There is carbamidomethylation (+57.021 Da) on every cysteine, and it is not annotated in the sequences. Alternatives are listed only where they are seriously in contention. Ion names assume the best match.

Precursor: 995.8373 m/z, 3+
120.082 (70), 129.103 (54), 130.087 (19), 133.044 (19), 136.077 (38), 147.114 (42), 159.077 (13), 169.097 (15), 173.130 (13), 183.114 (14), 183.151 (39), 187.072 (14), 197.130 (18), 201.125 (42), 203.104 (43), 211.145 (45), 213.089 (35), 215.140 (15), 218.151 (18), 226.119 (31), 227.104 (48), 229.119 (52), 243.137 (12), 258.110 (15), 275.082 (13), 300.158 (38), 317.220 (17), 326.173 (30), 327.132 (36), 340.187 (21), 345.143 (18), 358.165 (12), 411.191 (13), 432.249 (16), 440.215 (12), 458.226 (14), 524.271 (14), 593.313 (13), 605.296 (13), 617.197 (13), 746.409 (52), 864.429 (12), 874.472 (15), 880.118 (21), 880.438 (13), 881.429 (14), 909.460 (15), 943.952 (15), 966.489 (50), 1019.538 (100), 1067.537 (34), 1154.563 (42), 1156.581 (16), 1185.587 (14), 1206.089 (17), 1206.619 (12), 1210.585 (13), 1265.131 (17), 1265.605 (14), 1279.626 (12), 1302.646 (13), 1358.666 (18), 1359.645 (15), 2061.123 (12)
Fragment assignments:
  120.082 imm F
  129.103 y1-H2O
  746.409 y8
  229.119 b2
  966.489 y10
  1154.563 y12
  147.114 y1
  201.125 a2
  300.158 b3
  136.077 imm Y
  1067.537 y11
  340.187 internal-PLE
  133.044 imm C(cam)
  130.087 y1-NH3
  345.143 internal-DAAS
  1358.666 y14
  218.151 y2
  317.220 y3
  432.249 y4
  909.460 y9
  258.110 internal-DAA
  458.226 b5
  275.082 internal-GCG
  440.215 b5-H2O
Leading candidate: IDAASPLEKVCLIGCGFSTGYGSAVN(+0.98)VAK [90%]
Formula: C130H209N33O43S2
Calculated monoisotopic mass: 2984.4623 Da
Precursor mass error: +9.3 ppm
Bonds covered: 13 of 28
Precursor neutral mass: 2984.490 Da
Order not shown by the fragments: I1-D2, A4-S5, P6-C15, G16-F17, G22-V25

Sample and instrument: Organism of origin: Homo sapiens. Conditions of this sample: method: Q Exactive, LC-MS/MS. For digestion, trypsin was used. Fragmented by HCD.